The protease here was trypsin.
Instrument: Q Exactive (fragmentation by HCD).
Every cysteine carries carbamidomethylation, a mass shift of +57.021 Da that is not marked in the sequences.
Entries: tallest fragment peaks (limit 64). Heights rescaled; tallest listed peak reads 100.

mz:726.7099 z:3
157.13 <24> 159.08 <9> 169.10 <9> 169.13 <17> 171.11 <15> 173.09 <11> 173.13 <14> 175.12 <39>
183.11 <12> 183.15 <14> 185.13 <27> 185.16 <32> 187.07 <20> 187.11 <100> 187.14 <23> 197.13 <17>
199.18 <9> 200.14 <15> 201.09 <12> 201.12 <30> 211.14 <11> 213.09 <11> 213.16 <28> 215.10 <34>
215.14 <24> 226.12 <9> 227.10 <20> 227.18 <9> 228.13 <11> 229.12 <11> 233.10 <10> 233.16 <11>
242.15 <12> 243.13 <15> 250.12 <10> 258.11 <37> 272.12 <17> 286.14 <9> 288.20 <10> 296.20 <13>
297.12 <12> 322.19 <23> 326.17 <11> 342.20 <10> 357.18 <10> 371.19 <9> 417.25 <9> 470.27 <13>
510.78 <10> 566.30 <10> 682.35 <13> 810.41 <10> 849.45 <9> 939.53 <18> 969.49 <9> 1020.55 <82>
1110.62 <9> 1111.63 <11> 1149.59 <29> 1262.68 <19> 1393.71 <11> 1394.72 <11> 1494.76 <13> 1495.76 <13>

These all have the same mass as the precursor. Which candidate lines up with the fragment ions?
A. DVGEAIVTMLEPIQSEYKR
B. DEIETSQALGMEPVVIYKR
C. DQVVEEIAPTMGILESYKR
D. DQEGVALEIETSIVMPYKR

The peptide is DVGEAIVTMLEPIQSEYKR (A). Matched ions (b and y): 11 for A, 1 for B, 2 for C and 1 for D.

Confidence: almost certain
Peaks accounted for: 187.11 = a2, 1020.55 = y8, 175.12 = y1, 258.11 = int. GEA, 215.10 = b2, 1149.59 = y9, 1262.68 = y10, 272.12 = b3, 1495.76 = y12 13C, 682.35 = y5, 1494.76 = y12, 1394.72 = y11 13C, 1393.71 = y11, 357.18 = int. VGEA, 510.78 = y8 2+, 566.30 = y9-H2O 2+, 810.41 = y6, 371.19 = int. GEAI, 286.14 = int. VGE